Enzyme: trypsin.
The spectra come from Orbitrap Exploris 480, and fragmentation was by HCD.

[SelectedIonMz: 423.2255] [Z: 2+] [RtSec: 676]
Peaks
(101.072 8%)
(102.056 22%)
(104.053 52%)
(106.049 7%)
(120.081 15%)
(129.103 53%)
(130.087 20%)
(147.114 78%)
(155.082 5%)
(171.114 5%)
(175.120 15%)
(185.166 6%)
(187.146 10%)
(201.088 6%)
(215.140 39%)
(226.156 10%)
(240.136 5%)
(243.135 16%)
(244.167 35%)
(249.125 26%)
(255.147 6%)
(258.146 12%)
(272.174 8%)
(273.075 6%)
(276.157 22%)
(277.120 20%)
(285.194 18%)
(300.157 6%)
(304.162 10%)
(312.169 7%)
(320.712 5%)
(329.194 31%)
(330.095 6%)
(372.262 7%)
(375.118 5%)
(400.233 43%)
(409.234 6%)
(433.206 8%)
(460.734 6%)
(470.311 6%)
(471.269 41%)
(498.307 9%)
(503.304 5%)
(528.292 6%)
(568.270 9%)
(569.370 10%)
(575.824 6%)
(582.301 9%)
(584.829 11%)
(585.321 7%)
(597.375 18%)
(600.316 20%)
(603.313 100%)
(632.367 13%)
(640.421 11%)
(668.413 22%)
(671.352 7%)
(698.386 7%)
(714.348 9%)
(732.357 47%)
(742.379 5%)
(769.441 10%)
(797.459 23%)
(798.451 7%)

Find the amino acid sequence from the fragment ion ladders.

The neutral mass is 844.436 Da for the 2+ precursor at m/z 423.2255.

y series, reading in from the C-terminus, initial value water plus a proton (19.018):
y1 175.120: +156.102 = R
y2 304.162: +129.042 = E
y3 433.206: +129.044 = E
y5 603.313: +170.107 = a gap (could be A + V, or G + L/I, in either order)
y6 732.357: +129.044 = E
Final y -> MH+: 113.09 = L/I

b-ion ladder, read starting at the N-terminus, from a single proton (1.007):
b2 243.135: +242.128 = a gap (could be E + L/I, or K + N, in either order)
b3 300.157: +57.022 = G

Given the precursor mass, the b ion at 300.157 and the y ion at 433.206 break bonds that are 113.09 apart: L/I

LEGLEER is the matched peptide, and its calculated mass is 844.429 Da. Telling L from I takes more than these masses.

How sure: 99%
Peak labels:
immonium E: 102.06
y_1+: 175.12
a_2+: 215.14
b_2+: 243.14
b_3+: 300.16
y_2+: 304.16
y_3+: 433.21
y_5+: 603.31
y_6-H2O+: 714.35
y_6+: 732.36
Further peaks fit a co-eluting peptide: VLREVAEAAGPR, charge 3, m/z 423.24; its peaks: y_2+ 272.17, y_3+ 329.19, y_4+ 400.23, y_5+ 471.27, b_4+ 498.31, b_5+ 597.38, y_6+ 600.32, b_6+ 668.41, y_7+ 671.35, b_7+ 797.46